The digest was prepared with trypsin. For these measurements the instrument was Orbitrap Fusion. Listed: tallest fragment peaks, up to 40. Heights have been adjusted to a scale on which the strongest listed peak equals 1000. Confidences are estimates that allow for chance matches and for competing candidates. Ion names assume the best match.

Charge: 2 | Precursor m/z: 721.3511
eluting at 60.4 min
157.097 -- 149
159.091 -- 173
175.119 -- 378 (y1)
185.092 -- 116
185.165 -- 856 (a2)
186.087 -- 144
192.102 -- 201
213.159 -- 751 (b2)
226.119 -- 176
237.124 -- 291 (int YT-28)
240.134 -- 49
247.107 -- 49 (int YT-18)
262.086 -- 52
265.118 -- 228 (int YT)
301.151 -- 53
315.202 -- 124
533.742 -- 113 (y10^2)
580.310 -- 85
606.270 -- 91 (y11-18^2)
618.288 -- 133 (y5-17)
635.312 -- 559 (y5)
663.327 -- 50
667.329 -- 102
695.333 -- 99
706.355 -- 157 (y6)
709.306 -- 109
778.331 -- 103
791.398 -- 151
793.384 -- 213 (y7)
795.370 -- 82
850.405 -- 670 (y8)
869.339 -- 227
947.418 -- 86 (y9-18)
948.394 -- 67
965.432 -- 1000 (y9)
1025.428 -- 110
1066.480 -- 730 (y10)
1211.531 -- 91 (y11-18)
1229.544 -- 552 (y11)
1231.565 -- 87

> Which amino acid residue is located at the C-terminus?
R (arginine).

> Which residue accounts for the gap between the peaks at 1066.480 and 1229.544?
Observed 163.064, residue mass 163.063, matched to tyrosine (Y).

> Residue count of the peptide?
It contains 13 residues.

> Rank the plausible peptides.
IVYTN[Deamidated]GSAPYAER
Est. probability: 0.99

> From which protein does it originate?
Pyrimidine 5'-nucleotidase (SPO1374, Q5LTN9, Ruegeria pomeroyi), residues 109 to 121.

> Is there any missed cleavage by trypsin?
No site was missed.

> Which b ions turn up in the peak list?
b2.

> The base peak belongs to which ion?
The peak at m/z 965.432 belongs to y9, i.e. the last 9 residues (NGSAPYAER), charge 1+.